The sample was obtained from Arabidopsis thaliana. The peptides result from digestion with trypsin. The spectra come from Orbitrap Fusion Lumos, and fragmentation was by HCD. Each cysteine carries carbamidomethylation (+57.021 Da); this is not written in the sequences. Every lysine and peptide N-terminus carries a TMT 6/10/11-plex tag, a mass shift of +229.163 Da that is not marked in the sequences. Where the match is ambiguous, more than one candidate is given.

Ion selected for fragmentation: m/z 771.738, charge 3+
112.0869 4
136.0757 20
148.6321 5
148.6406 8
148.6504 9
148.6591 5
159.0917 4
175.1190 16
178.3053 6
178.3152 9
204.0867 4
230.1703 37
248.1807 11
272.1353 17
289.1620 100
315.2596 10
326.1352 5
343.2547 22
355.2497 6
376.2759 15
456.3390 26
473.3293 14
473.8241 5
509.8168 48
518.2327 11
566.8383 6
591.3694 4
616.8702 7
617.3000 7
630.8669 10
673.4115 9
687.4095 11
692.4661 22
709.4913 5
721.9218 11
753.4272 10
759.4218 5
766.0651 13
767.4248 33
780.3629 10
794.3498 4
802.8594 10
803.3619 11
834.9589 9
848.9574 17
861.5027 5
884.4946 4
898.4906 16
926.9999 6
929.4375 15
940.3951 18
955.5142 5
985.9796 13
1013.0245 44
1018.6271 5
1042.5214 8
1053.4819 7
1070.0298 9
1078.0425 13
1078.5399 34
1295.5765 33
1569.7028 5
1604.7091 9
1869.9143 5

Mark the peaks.
112.0869 (Imm-R-NH3); 136.0757 (Imm-Y); 175.1190 (y1); 230.1703 (tag ion); 272.1353 (y2-NH3); 289.1620 (y2); 315.2596 (a1); 343.2547 (b1); 355.2497 (b4++); 456.3390 (b2); 509.8168 (b7++); 518.2327 (y5); 566.8383 (b8++); 617.3000 (y6); 630.8669 (b9++); 687.4095 (b10++); 692.4661 (b4-NH3); 709.4913 (b4); 766.0651 (precursor-NH3+++); 767.4248 (b11++); 780.3629 (y7); 794.3498 (y14-NH3++); 802.8594 (y14++); 803.3619 (y14++ isotope); 848.9574 (b12++); 898.4906 (b13++); 926.9999 (b14++); 929.4375 (y16++); 940.3951 (y8); 955.5142 (b15++); 985.9796 (y17++); 1013.0245 (b16++); 1018.6271 (b7); 1053.4819 (y9); 1295.5765 (y11); 1604.7091 (y14)

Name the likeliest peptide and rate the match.
ILPRPPDNQLCYVGGDNR
Estimated confidence: very high, 99%

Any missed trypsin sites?
None were missed.

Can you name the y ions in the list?
y1, y2, y5, y6, y7, y8, y9, y11, y14, y16 and y17.